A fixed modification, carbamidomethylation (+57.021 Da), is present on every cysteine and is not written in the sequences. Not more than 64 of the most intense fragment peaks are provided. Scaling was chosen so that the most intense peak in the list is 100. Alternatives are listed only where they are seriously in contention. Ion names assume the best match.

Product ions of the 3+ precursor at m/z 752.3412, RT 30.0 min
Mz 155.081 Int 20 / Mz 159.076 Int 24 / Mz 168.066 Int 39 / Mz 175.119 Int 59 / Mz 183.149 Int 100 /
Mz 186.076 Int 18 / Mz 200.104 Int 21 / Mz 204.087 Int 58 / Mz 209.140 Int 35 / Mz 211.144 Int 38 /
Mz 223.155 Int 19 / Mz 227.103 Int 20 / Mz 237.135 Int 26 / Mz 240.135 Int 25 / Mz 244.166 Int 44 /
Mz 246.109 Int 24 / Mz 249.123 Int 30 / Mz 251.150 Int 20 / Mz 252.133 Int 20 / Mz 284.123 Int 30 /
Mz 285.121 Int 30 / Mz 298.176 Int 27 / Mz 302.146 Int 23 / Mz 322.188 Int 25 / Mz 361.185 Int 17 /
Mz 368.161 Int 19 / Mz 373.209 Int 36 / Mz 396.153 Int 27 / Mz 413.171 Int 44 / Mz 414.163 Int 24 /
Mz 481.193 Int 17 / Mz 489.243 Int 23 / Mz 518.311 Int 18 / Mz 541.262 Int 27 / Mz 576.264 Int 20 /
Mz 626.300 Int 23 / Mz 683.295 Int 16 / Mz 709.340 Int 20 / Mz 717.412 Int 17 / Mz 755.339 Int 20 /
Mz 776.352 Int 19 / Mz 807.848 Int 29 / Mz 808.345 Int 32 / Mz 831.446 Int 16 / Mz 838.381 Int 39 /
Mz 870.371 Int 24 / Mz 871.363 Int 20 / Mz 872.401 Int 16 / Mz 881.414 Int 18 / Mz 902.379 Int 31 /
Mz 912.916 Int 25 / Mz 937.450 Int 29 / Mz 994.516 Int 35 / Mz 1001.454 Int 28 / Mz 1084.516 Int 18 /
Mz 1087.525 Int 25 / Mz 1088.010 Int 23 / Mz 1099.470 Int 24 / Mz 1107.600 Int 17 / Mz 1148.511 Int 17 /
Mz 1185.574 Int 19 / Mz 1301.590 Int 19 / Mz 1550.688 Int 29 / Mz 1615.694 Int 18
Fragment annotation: 175.119 y1, 361.185 y3, 489.243 y4, 626.300 y5, 902.379 y7, 1001.454 y8, 1148.511 y9, 807.848 y13++, 912.916 y15++, 246.109 b3, 709.340 y6-CH4SO, 838.381 y7-CH4SO, 937.450 y8-CH4SO, 1084.516 y9-CH4SO, 1185.574 y10-CH4SO, 1550.688 y13-CH4SO, 285.121 b4-H2O, 414.163 b5-NH3, 298.176 int(PIS), 576.264 int(PISYD), 808.345 y13++ M+1
Putative peptide: SGTGQPISYDTFVEM(+15.99)HQADR
Certainty: firm
Precursor error: +2.5 ppm | Intensity explained: 33% | Cleavages seen: 10 of 19 | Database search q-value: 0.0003 | Protein match: Tyrosinase copper-binding domain-containing protein (M513_03173, A0A085N949) | Position in protein: 161-180 | Species: Trichuris suis | Neutral mass: 2254.002 Da | Order not fixed by the main ion series: S1-T3, G4-Q5, P6-I7, S8-T11, E14-M15, A18-D19

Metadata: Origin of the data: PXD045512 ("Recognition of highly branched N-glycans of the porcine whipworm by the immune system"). The specimen is from Trichuris suis. Digestion: trypsin. Recorded on Q Exactive.